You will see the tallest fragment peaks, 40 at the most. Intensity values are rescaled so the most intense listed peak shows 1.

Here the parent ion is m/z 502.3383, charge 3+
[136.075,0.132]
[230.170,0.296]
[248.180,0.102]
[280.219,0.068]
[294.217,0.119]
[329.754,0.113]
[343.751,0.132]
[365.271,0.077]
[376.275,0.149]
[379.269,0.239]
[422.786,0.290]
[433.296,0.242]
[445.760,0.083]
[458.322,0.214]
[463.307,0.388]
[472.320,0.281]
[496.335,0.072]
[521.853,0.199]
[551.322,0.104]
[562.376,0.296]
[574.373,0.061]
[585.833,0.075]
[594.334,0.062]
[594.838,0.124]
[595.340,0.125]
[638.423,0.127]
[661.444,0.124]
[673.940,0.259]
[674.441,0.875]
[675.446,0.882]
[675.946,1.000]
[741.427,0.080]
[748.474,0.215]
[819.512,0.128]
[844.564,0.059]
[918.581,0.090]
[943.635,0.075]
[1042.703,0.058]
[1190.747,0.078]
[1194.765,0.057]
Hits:
- [TMT6plex]-K[TMT6plex]VASVVSK[TMT6plex] (prob. 99%)
Modifications: a TMT 6/10/11-plex tag on the N-terminus, a TMT 6/10/11-plex tag on K1 and a TMT 6/10/11-plex tag on K8 | Elemental formula: C60[13C]12H128N13[15N]3O17 | Source protein: Eukaryotic translation initiation factor 3 subunit C (NIP1, G0SFL2) | Precursor neutral mass: 1503.993 Da
Peak identities:
376.275,y1
463.307,y2
562.376,y3
661.444,y4
748.474,y5
819.512,y6
918.581,y7
294.217,b1++
343.751,b2++
379.269,b3++
844.564,b4
422.786,b4++
943.635,b5
472.320,b5++
1042.703,b6
521.853,b6++
496.335,precursor-H2O+++
230.170,whole tag

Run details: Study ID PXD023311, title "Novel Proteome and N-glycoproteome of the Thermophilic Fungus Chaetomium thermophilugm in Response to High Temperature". Sample: Thermochaetoides thermophila. The protease used was trypsin. The measurements used Q Exactive Plus as the mass spectrometer and HCD for fragmentation.